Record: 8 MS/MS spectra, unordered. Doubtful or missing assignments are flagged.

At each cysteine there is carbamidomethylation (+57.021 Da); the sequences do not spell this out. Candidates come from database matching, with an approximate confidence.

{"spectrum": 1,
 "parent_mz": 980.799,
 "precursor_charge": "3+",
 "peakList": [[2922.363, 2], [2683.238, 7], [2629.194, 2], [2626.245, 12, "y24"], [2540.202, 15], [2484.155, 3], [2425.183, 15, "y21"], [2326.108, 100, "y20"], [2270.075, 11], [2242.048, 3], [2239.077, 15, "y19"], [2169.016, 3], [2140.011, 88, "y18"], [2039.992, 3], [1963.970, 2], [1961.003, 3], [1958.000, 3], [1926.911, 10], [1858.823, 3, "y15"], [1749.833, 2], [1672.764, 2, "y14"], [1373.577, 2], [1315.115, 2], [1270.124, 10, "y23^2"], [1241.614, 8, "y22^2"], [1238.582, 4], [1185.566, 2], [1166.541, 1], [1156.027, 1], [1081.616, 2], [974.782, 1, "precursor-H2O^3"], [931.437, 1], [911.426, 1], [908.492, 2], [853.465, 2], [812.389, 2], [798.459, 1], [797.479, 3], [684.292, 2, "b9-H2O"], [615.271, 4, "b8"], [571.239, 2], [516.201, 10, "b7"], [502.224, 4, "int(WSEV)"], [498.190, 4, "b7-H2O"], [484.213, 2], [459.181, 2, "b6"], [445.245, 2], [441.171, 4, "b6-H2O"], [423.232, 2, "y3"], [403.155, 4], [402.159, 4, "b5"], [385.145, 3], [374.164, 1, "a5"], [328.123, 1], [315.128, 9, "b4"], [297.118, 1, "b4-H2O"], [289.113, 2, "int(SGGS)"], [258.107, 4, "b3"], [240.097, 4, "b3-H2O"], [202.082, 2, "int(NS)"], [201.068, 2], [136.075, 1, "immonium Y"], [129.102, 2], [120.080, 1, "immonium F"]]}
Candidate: [Acetyl]-ASGGSGGVSVPALWSEVNRYGQNSDFTR
Match probability: 90%
Source protein: Signal recognition particle subunit SRP72 (Srp72, F8VQC1)
Protein positions: 2-29
Taxon: Mus musculus

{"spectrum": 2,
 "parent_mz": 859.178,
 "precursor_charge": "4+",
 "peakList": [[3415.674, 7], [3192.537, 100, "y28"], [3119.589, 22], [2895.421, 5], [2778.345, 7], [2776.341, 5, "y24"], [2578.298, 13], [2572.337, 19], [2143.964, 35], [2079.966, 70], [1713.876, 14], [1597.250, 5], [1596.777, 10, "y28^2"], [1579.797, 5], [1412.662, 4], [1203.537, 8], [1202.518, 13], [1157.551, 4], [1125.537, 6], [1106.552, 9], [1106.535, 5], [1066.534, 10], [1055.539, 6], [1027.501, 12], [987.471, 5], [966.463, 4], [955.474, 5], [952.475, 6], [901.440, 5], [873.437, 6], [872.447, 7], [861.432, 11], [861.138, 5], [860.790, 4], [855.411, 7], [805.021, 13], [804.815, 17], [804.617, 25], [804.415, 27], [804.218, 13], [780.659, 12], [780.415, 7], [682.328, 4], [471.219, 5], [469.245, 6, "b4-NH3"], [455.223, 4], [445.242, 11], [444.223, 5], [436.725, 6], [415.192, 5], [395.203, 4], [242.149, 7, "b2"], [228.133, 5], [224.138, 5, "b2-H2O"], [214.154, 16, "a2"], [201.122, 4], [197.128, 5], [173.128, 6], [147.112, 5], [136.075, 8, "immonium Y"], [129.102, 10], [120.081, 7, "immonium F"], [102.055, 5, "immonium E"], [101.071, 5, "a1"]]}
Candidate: QIPFGDVRLPPPADYNKEITEGDEVEVYSR
Match probability: 60%

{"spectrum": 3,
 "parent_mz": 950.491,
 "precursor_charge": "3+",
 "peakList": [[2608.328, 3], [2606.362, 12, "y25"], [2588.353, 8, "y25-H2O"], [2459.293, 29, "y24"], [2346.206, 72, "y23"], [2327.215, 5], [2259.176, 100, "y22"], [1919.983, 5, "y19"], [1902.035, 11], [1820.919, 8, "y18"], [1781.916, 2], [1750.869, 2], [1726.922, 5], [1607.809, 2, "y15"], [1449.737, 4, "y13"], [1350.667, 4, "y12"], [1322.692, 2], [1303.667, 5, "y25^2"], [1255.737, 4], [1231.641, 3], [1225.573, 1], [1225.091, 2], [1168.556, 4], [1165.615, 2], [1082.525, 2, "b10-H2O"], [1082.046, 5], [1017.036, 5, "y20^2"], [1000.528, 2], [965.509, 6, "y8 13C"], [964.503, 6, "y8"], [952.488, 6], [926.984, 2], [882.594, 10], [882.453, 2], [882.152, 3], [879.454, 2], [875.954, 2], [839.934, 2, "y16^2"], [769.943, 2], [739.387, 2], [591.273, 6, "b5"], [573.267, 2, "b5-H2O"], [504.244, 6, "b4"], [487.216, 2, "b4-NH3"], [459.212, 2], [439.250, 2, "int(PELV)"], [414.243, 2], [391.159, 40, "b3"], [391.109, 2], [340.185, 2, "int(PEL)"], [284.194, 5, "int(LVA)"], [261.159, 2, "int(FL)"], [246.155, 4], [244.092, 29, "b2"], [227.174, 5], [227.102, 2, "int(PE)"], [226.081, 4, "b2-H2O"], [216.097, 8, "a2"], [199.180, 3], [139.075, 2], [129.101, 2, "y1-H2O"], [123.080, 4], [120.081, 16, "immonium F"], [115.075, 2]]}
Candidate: NEFLSPELVAAASAVADSLPFDKQTTK
Match probability: 90%
Source protein: Small ribosomal subunit protein mS31 (Mrps31, Q61733)
Protein positions: 137-163
Taxon: Mus musculus

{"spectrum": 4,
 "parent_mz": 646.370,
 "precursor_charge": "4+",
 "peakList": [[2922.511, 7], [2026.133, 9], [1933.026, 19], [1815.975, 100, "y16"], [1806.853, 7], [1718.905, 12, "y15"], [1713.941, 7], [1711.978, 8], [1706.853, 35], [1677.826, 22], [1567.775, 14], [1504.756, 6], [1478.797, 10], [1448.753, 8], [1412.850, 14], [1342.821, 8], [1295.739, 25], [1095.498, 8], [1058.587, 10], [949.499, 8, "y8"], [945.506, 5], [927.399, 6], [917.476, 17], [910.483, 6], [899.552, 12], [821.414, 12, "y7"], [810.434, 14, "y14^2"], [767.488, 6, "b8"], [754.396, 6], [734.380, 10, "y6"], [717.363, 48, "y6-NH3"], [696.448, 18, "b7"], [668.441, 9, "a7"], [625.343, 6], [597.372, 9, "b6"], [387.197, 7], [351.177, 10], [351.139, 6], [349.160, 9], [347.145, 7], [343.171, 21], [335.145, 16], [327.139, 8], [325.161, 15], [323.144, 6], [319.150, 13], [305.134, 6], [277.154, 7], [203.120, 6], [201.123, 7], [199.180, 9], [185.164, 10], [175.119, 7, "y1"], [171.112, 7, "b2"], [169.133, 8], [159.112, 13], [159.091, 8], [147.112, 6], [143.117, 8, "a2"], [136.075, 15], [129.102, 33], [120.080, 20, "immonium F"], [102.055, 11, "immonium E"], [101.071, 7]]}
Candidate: VAAKLNVAPVSDIIEIKSPDTFVR
Match probability: 90%
Source protein: Electron transfer flavoprotein subunit alpha, mitochondrial (Etfa, Q99LC5)
Protein positions: 123-146
Taxon: Mus musculus

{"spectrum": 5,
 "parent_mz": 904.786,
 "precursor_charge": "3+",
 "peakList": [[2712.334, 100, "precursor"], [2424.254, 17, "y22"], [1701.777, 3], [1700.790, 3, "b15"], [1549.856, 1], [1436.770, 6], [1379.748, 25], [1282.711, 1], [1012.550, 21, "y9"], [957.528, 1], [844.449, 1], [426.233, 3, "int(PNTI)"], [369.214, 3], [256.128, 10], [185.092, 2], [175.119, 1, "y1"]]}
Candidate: [Acetyl]-MDPNTIIEALRGTMDPALREAAER
Match probability: 60%

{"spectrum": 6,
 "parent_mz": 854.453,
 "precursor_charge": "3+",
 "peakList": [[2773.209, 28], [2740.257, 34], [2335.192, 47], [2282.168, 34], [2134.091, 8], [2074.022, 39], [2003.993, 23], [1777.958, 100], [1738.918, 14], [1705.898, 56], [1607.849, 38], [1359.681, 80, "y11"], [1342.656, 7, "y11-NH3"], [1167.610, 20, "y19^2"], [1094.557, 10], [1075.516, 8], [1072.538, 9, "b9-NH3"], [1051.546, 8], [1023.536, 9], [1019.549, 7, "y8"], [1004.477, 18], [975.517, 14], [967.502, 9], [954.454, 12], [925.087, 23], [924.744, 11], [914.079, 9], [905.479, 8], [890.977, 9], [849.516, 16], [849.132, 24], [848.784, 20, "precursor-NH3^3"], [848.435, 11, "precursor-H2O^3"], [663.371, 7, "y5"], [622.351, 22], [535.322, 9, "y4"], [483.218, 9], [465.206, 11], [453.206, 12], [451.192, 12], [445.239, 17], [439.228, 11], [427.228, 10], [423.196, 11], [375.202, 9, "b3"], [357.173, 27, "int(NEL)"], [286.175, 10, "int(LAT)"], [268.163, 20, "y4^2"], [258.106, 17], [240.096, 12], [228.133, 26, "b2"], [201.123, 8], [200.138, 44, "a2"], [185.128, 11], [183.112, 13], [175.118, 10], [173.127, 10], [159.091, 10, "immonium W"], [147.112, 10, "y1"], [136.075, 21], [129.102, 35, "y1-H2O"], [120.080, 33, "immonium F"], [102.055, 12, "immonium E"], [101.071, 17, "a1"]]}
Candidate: QVFLATWKDIPNENELQFQIK
Match probability: 90%

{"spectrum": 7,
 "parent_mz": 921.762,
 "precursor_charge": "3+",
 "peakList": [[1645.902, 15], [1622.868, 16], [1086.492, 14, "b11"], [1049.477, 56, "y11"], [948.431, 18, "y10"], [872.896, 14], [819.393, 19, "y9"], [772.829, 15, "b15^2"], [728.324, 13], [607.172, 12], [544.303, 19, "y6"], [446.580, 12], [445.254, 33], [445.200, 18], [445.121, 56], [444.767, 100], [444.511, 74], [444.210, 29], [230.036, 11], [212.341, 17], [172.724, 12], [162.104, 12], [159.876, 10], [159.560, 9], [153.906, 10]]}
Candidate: SEGTTPEKNAASQQDAVTEGAM[Oxidation]PAATGK
Match probability: 60%

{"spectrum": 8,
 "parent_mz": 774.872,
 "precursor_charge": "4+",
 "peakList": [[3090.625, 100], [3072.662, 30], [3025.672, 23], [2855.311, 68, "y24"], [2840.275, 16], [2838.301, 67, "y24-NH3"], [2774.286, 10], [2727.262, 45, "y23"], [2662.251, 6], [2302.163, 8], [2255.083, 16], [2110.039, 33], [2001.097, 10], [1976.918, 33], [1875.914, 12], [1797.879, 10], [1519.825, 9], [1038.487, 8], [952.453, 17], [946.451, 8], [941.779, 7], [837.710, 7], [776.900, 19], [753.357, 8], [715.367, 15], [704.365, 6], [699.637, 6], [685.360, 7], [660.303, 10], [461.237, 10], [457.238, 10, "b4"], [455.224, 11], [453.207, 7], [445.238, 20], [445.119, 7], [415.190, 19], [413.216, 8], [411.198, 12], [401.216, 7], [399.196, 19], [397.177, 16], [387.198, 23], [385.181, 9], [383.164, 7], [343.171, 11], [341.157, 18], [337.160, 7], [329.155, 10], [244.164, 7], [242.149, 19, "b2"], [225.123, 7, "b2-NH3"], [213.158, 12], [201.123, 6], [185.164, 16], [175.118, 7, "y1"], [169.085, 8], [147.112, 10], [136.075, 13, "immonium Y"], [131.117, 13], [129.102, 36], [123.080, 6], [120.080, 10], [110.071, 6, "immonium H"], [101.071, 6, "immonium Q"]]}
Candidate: LQQSLQQGNHSSGSNRLYDLYWQAM[Oxidation]R
Match probability: 60%

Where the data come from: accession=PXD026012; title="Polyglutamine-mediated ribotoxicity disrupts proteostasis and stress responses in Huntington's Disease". Species listed for the study: Homo sapiens and Mus musculus. Protein cleavage by trypsin. Where isotope peaks gave a fragment's charge, it was converted to its singly charged m/z.